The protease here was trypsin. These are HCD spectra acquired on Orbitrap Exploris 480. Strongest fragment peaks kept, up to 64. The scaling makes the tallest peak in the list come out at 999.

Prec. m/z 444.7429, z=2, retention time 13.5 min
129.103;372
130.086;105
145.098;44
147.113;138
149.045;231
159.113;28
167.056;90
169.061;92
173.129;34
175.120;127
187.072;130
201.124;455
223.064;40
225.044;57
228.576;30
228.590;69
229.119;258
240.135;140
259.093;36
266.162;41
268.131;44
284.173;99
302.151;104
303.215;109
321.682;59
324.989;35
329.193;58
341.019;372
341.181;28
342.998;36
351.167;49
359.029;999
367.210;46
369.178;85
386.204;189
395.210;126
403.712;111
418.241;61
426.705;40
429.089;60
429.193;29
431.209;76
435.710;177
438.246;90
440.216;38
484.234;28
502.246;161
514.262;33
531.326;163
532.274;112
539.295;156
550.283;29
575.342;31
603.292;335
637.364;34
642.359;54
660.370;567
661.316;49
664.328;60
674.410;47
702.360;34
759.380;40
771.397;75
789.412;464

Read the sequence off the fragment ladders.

The precursor sits at m/z 444.7429 with charge 2+, so the neutral mass is 887.471 Da.

The y series goes from the C-terminus, and its starting value is water plus a proton (19.018):
y1 147.113: +128.095 = K
y2 303.215: +156.102 = R
y3 418.241: +115.026 = D
y4 531.326: +113.085 = L/I
y5 660.370: +129.044 = E
y6 789.412: +129.042 = E
MH+ minus the last y ion: 99.07 = V

The spectrum is assigned to VEELDRK, calculated mass 887.471 Da. The ladders do not distinguish L from I.

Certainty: 99%
Fragment matches:
129.103  y1-H2O
130.086  y1-NH3
147.113  y1
201.124  a2
229.119  b2
303.215  y2
321.682  y5-H2O^2+
386.204  y6-H2O^2+
395.210  y6^2+
418.241  y3
514.262  internal ELDR
531.326  y4
642.359  y5-H2O
660.370  y5
771.397  y6-H2O
789.412  y6